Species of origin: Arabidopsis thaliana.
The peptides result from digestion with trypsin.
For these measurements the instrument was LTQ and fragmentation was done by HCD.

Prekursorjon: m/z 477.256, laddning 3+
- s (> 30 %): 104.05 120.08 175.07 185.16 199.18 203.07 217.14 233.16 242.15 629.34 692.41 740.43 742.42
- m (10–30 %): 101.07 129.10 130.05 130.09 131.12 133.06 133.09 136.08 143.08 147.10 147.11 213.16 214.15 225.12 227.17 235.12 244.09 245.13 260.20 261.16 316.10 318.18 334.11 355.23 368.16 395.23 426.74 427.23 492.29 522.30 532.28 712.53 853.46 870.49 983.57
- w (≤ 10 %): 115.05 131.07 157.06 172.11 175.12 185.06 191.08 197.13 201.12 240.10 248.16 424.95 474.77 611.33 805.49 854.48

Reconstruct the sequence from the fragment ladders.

The precursor, m/z 477.256 with charge state 3+, has neutral mass 1428.746 Da.

Stepping through the y ions from the C-terminus, beginning from water plus a proton (19.018):
y1 147.11: +128.09 = K
y2 248.16: +101.05 = T
y3 395.23: +147.07 = F
y4 532.28: +137.05 = H
y5 629.34: +97.06 = P
y6 742.42: +113.08 = L/I
y7 870.49: +128.07 = Q
y8 983.57: +113.08 = L/I
Last y ion to whole peptide (MH+): 446.18 = a stretch that the mass alone does not identify

Starting from a proton (1.007), the b series reads from the N-terminus:
b2 203.07: +202.06 = a gap that fits A + M, or D + S (order open)
b3 334.11: +131.04 = M

Between the cleavages of b 334.11 and y 983.57, by the precursor mass: 113.08 = L/I

What the steps support is {202.06}MLLQLPHFTK; they leave the rest open. Any L could be I.

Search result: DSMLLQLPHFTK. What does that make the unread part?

DS accounts for the 202.06 gap (calc. 202.059).
Total: 1428.744 Da calculated, 1428.746 Da from the precursor.

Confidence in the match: almost certain, 99%
Matched peaks: {"101.07": "Imm-Q", "104.05": "Imm-M", "120.08": "Imm-F", "129.10": "y1-H2O", "130.09": "y1-NH3", "147.11": "y1", "175.07": "a2", "185.06": "b2-H2O", "199.18": "int. LL-CO", "203.07": "b2", "214.15": "int. LQ-CO", "217.14": "int. ML-CO", "227.17": "int. LL", "235.12": "int. PH", "242.15": "int. LQ", "245.13": "int. ML", "248.16": "y2", "316.10": "b3-H2O", "334.11": "b3", "355.23": "int. LLQ", "395.23": "y3", "426.74": "y7-H2O^2", "427.23": "y7-NH3^2", "492.29": "y8^2", "532.28": "y4", "611.33": "y5-H2O", "629.34": "y5", "742.42": "y6", "853.46": "y7-NH3", "870.49": "y7", "983.57": "y8"}